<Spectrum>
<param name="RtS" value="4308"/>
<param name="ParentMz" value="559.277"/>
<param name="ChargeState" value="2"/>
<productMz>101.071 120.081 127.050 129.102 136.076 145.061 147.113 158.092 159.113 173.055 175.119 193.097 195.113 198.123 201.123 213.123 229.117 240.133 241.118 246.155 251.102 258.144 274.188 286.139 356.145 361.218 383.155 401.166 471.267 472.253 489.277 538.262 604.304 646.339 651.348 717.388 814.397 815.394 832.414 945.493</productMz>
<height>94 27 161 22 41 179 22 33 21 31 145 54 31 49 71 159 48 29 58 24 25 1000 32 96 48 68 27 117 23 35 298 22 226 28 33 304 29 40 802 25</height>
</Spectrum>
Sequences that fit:
* [+57.0215]-DLDLDQSVR [likely, 70%]
* D[+57.0215]LDLDQSVR [unlikely, 15%]
Too few site-determining ions to place the modification firmly.
Taxon: Chlorella vulgaris
Observed mass: 1116.539 Da
Assignments, taking the likeliest candidate: 175.12: y1 | 274.19: y2 | 361.22: y3 | 489.28: y4 | 604.30: y5 | 717.39: y6 | 832.41: y7 | 945.49: y8 | 173.06: b1 | 286.14: b2 | 401.17: b3 | 158.09: y1-NH3 | 471.27: y4-H2O | 472.25: y4-NH3 | 814.40: y7-H2O | 815.39: y7-NH3 | 383.16: b3-H2O | 145.06: a1 | 258.14: a2 | 201.12: internal LD-CO | 229.12: internal LD | 101.07: imm. Q

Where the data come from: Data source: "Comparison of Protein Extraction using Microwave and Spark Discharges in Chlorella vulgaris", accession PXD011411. The origin of the sample is Chlorella vulgaris. Peptides were generated by digestion with trypsin. The instrument in this experiment was Q Exactive; ions were fragmented by HCD.